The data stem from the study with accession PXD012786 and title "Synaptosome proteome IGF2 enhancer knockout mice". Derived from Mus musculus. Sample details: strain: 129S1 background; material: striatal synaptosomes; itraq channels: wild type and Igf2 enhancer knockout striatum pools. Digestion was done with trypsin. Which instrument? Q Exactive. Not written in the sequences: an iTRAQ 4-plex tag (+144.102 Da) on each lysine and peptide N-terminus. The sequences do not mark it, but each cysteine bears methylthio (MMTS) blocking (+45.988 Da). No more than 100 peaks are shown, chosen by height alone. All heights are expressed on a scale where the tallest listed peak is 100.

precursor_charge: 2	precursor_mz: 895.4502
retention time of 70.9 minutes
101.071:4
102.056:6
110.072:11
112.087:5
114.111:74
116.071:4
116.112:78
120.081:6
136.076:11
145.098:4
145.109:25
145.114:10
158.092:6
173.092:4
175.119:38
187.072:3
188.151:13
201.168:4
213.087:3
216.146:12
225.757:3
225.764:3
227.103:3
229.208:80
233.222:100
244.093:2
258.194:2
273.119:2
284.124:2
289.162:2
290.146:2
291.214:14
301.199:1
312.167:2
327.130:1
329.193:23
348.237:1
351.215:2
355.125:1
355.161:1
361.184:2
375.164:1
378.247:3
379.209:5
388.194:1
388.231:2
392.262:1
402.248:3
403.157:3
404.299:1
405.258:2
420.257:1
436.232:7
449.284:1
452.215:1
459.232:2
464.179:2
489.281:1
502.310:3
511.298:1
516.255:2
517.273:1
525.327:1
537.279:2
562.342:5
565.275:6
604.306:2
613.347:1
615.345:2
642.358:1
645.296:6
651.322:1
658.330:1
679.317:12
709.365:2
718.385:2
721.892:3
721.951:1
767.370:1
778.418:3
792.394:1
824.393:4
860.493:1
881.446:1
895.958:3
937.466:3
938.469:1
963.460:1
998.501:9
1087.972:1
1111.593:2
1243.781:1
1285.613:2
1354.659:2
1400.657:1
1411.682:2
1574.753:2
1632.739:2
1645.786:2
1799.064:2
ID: AYGENIGYSEKDR
Conf.: 0.99
Next best: none found
Mods: only the fixed ones
Molecular formula: C72[13C]6H120N20[15N]2O26
Monoisotopic mass: 1788.8886 Da
Precursor error: -1.5 ppm
Explained intensity: 47%
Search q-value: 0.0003
Organism: Mus musculus
Measured neutral mass: 1788.886 Da
Ions assigned:
102.06  immonium E
112.09  immonium R-NH3
114.11  reporter
116.11  reporter
136.08  immonium Y
145.11  cleaved tag
158.09  y(1)-NH3
175.12  y(1)
188.15  a(1)
216.15  b(1)
273.12  y(2)-NH3
290.15  y(2)
351.22  a(2)
379.21  b(2)
436.23  b(3)
464.18  internal YGEN
489.28  internal SEK
517.27  internal EKD
537.28  a(4)
562.34  y(3)
565.28  b(4)
604.31  y(9)-H2O 2+
651.32  a(5)
679.32  b(5)
778.42  y(5)
792.39  b(6)
998.50  y(7)
1111.59  y(8)
1354.66  y(10)
1411.68  y(11)
1574.75  y(12)